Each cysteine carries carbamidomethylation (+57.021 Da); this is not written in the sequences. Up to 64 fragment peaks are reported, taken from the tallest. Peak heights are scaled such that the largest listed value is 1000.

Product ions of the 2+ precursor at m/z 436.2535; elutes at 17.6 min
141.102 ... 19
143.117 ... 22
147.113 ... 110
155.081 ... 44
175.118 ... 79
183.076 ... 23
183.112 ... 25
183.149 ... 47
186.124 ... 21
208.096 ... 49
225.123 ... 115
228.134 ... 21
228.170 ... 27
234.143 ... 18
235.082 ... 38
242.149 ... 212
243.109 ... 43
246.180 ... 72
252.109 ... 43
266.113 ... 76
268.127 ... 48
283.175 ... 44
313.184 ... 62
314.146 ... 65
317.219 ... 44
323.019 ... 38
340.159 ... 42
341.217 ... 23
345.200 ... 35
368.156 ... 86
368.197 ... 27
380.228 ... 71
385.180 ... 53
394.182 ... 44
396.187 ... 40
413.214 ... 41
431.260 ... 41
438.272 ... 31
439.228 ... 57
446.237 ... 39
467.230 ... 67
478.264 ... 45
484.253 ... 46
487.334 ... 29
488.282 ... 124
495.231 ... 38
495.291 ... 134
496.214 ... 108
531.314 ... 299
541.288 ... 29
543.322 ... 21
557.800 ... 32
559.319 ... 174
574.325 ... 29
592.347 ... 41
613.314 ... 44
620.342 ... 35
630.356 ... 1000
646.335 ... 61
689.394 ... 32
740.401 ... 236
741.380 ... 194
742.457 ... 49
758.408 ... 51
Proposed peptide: LQAAGNAVK (prob. 0.99)
Elemental formula: C37H66N12O12 | Calculated mass: 870.4923 Da | Precursor mass error: +0.2 ppm | Bond coverage: 8 of 8 | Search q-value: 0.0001 | Precursor neutral mass: 870.492 Da
Peak annotations: y1+ (147.113); b2-NH3+ (225.123); y2-H2O+ (228.170); b2+ (242.149); int(AGN) (243.109); y2+ (246.180); b3+ (313.184); int(AAGN) (314.146); y3+ (317.219); y4+ (431.260); y5+ (488.282); y6+ (559.319); y7+ (630.356); y8+ (758.408)

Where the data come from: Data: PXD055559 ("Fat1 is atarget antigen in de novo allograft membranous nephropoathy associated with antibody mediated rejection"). Taxonomy: Homo sapiens. Conditions of this sample: material: kidney allograft glomeruli (laser-microdissected, FFPE). The peptides result from digestion with trypsin. Mass spectrometer: Q Exactive.